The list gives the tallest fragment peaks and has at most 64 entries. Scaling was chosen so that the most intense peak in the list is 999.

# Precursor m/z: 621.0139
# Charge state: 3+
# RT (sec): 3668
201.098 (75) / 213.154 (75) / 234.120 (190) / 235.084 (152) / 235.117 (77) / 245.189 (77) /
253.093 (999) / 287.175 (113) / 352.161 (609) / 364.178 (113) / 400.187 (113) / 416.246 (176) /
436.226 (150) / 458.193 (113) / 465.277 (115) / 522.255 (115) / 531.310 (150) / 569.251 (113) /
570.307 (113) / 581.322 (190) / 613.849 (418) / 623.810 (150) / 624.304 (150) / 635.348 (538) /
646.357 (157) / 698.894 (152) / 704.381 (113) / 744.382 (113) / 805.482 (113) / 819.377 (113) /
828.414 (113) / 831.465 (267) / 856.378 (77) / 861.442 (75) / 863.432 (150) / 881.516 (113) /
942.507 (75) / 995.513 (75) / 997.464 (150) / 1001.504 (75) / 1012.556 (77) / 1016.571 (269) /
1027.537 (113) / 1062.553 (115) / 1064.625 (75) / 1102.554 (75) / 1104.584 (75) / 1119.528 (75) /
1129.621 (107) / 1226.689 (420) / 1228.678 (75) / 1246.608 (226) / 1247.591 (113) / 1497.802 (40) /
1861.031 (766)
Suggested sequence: DHVLGLPIGQHIYLSAK (99%)
PTMs: none; Formula: C86H137N23O23; Calculated mass: 1860.0258 Da; Precursor mass error: -3.2 ppm; Bond coverage: 8 of 16; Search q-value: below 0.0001; Precursor neutral mass: 1860.020 Da; Order not fixed by the main ion series: D1-H2, G5-L6, G9-Q10, H11-I12, Y13-K17
Peak identities: 235.084 (b2-H2O), 253.093 (b2), 287.175 (y3-H2O), 352.161 (b3), 416.246 (y7(2+)), 436.226 (internal-IGQH), 581.322 (y5), 613.849 (y11(2+)), 635.348 (b6), 698.894 (y13(2+)), 831.465 (y7), 942.507 (y8-NH3), 1012.556 (b10-H2O), 1016.571 (y9), 1129.621 (y10), 1226.689 (y11), 1861.031 (precursor)

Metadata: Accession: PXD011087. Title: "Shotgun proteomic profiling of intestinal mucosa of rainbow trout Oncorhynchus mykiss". The sample derives from Oncorhynchus mykiss. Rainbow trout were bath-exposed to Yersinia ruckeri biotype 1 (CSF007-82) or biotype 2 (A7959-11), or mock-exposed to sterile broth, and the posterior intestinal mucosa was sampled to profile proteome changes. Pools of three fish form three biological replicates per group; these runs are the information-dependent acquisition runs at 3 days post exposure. Sample conditions: material: posterior intestinal mucosa; treatment: mock exposure (sterile tryptic soya broth); time: 3 days post exposure; extract: FASP tryptic digest. Cleaved with trypsin. The peptides were measured on TripleTOF 5600.